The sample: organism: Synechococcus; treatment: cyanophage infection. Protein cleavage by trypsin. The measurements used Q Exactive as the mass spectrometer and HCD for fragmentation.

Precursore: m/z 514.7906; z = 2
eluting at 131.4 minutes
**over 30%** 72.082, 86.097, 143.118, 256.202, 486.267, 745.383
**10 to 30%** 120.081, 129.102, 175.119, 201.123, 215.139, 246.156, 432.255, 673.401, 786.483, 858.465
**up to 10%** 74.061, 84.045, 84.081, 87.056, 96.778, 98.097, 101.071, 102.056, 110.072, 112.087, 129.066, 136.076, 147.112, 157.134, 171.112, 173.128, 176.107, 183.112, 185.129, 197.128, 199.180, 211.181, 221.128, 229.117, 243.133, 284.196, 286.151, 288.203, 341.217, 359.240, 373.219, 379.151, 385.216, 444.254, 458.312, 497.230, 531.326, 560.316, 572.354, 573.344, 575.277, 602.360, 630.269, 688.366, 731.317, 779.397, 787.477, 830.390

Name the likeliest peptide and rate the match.
(+57.02)-LLGLVDDAR - high, 85%

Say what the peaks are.
immonium V at 72.082, immonium L/I at 86.097, immonium R-NH3 at 112.087, a1 at 143.118, b1 at 171.112, y1 at 175.119, y2 at 246.156, a2 at 256.202, b2 at 284.196, b3 at 341.217, y5 at 575.277, y6 at 688.366, y7 at 745.383, y8 at 858.465